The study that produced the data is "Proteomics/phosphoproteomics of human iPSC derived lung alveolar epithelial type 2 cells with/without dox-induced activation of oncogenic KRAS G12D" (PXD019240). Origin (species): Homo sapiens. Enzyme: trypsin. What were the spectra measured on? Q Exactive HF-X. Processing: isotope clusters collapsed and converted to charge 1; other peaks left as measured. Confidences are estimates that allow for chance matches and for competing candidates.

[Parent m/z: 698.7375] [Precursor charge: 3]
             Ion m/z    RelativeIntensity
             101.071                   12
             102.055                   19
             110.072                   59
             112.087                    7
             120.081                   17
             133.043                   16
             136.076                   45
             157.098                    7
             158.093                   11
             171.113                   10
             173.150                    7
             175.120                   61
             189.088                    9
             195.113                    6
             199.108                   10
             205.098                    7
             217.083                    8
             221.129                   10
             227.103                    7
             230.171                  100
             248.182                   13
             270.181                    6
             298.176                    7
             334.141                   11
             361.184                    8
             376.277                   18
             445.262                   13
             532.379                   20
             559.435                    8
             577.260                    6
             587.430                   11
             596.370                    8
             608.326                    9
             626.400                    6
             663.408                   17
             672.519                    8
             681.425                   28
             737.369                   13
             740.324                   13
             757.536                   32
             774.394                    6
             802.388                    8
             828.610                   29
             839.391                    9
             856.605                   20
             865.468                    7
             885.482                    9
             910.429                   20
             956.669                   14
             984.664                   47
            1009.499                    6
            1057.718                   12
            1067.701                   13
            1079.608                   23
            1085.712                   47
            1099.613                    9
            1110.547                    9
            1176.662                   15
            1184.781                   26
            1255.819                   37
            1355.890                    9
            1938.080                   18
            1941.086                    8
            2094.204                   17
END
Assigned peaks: intact tag 230.171; y1+ 175.120; b6+ 1085.712; b5+ 984.664; immonium Y 136.076; b8+ 1255.819; b3+ 757.536; a4+ 828.610; b7+ 1184.781; y8+ 910.429; b4+ 856.605; immonium E 102.055; prec+ 2094.204; a5+ 956.669; y6+ 740.324; b6-H2O+ 1067.701; a6+ 1057.718; immonium Q 101.071; b1+ 587.430; y1-NH3+ 158.093; y10+ 1110.547; y7+ 839.391; y3+ 361.184; a2+ 672.519; a1+ 559.435; immonium R-NH3 112.087; y9+ 1009.499; y5+ 577.260; int LGV 270.181
First choice: [+229.1629]-K[+229.1629]LGVQTVAVYSEADR
Match probability: 0.99
Mods: a TMT 6/10/11-plex tag on the N-terminus and a TMT 6/10/11-plex tag on K1
Elemental formula: C87[13C]8H158N22[15N]2O28
Precursor mass error: +1.0 ppm
Explained intensity: 59%
Observed mass: 2093.191 Da